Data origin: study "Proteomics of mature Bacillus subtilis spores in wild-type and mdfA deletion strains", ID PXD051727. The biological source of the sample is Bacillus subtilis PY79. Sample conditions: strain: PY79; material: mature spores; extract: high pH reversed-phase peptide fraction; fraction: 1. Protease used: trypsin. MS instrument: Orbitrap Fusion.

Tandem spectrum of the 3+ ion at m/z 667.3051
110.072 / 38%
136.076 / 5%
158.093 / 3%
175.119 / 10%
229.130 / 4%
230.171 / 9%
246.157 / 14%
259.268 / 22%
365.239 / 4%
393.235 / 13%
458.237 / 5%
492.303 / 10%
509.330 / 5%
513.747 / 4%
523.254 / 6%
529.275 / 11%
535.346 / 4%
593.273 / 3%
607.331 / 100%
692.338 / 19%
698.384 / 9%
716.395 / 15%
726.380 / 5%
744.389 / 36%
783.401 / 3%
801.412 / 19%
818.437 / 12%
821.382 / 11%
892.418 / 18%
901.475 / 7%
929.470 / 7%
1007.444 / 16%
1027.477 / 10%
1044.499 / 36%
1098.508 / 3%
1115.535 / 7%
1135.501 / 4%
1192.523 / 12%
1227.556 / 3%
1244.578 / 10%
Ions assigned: b3 = 607.331, Imm-H = 110.072, b7 = 1044.499, b4 = 744.389, b5 = 801.412, y6-CH4SO = 692.338, y8-CH4SO = 892.418, y9-CH4SO = 1007.444, a4 = 716.395, y2 = 246.157, b1 = 393.235, y11-CH4SO = 1192.523, y7-CH4SO = 821.382, y5-CH4SO = 529.275, b7-NH3 = 1027.477, b9 = 1244.578, y1 = 175.119, b2 = 492.303, cleaved tag = 230.171, b6 = 929.470, b8 = 1115.535, a6 = 901.475, b4-H2O = 726.380, Imm-Y = 136.076, y4-CH4SO = 458.237, a1 = 365.239, y2-NH3 = 229.130, b7-H2O++ = 513.747, y10-CH4SO = 1135.501, y5 = 593.273, b8-NH3 = 1098.508, b9-NH3 = 1227.556, b5-H2O = 783.401, y1-NH3 = 158.093
ID: (tmt)-YVDHGQDAEYAM(ox)EAR
ID confidence: 99%
Other possibilities: none close
Calculated monoisotopic mass: 1998.8944 Da
Cleavages seen: 12 of 14
Source protein: Quinol oxidase subunit 2 (qoxA, P34957)
Position in protein: 274-288
Stretches of unproven order: A11-E13